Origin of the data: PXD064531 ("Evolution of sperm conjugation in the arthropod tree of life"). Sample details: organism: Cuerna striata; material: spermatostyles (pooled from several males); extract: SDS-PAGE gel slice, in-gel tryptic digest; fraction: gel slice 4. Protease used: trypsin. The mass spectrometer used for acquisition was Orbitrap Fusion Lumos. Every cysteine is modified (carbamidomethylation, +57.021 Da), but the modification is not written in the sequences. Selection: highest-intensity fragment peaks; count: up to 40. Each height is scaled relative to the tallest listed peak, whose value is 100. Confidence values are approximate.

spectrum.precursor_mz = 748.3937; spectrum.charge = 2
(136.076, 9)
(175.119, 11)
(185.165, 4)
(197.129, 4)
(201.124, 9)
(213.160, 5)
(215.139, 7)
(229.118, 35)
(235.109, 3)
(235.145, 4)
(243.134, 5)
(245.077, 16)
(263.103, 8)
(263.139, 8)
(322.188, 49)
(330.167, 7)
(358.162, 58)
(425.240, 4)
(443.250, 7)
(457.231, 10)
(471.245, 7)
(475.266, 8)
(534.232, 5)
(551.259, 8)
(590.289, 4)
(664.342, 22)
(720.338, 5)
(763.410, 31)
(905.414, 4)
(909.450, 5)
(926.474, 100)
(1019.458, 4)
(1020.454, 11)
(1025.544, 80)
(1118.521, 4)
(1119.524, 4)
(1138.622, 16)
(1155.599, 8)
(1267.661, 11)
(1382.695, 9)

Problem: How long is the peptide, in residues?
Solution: 12 residues in total.

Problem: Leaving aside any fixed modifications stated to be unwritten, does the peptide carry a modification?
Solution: No modifications to list.

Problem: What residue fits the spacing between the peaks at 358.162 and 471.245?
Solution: Taking the difference yields 113.083, in agreement with leucine or isoleucine (L/I), residue mass 113.084.

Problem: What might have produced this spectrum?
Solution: IDEIVYVINDFR - 0.99

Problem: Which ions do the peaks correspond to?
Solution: 136.076 = Imm-Y; 175.119 = y1; 185.165 = IV-CO internal; 201.124 = a2; 213.160 = IV internal; 215.139 = EI-CO internal; 229.118 = b2; 235.109 = DF-CO internal; 235.145 = VY-CO internal; 243.134 = EI internal; 245.077 = DE internal; 263.103 = DF internal; 263.139 = VY internal; 322.188 = y2; 330.167 = a3; 358.162 = b3; 443.250 = a4; 457.231 = DEIV internal; 471.245 = b4; 534.232 = y4-NH3; 551.259 = y4; 664.342 = y5; 763.410 = y6; 909.450 = y7-NH3; 926.474 = y7; 1025.544 = y8; 1138.622 = y9; 1267.661 = y10; 1382.695 = y11

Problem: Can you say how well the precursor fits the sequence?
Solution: By calculation the m/z is 748.3932, which means an error of +0.7 ppm.